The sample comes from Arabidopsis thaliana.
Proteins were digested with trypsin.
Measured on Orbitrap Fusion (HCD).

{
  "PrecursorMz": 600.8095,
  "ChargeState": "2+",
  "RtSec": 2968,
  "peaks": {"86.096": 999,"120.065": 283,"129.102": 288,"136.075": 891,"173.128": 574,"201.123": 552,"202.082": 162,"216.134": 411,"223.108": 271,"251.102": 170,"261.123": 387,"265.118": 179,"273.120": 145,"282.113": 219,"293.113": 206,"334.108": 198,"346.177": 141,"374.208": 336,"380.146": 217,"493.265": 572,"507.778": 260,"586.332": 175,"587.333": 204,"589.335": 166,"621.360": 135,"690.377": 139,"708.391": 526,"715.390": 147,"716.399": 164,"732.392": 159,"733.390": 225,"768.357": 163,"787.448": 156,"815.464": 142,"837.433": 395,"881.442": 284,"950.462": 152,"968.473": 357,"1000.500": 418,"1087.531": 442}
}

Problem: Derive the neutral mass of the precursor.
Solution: First m/z − 1.00728, then × 2: 1199.604 Da.

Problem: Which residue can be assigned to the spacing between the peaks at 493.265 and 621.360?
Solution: Between the peaks lies a gap of 128.095, matching lysine (K), for which the residue mass is 128.095.

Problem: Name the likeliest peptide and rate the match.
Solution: ISYESKPYIT
Estimated confidence: 99%

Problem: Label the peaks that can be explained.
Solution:
m/z 86.096: immonium L/I
m/z 120.065: y(1)
m/z 136.075: immonium Y
m/z 173.128: a(2)
m/z 201.123: b(2)
m/z 216.134: int(SK)
m/z 223.108: int(SY-CO)
m/z 251.102: int(SY)
m/z 261.123: int(PY)
m/z 265.118: int(YE-CO)
m/z 293.113: int(YE)
m/z 346.177: b(3)-H2O
m/z 374.208: int(PYI)
m/z 380.146: int(SYE)
m/z 493.265: y(4)
m/z 621.360: y(5)
m/z 690.377: y(6)-H2O
m/z 708.391: y(6)
m/z 837.433: y(7)
m/z 950.462: b(8)-H2O
m/z 968.473: b(8)
m/z 1000.500: y(8)
m/z 1087.531: y(9)

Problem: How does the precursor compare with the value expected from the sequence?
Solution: Since the calculated m/z is 600.8110, the error works out to -2.5 ppm.

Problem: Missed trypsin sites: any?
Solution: Count: 0.